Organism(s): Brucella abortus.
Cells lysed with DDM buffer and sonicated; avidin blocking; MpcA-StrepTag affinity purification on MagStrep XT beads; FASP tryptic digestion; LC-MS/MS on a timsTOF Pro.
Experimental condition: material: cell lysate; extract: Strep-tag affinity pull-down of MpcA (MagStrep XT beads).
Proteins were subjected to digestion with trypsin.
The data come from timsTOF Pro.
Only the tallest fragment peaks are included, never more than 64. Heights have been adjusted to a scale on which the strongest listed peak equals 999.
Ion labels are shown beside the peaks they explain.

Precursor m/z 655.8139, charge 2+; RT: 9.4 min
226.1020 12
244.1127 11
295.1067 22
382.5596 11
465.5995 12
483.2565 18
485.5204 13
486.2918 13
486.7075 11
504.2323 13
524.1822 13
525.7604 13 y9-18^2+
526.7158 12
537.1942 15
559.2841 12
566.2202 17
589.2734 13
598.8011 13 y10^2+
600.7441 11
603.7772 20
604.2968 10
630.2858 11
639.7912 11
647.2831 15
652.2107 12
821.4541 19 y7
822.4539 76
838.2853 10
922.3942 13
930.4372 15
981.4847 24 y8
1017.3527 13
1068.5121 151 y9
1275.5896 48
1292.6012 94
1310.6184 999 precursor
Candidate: NQSC(cam)PNKTSFK
P(correct): 90%
Modifications: carbamidomethylation on C4
Elemental formula: C54H87N17O19S
Bonds covered: 4 of 10
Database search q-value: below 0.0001
Precursor neutral mass: 1309.613 Da
Order not shown by the fragments: P5-K11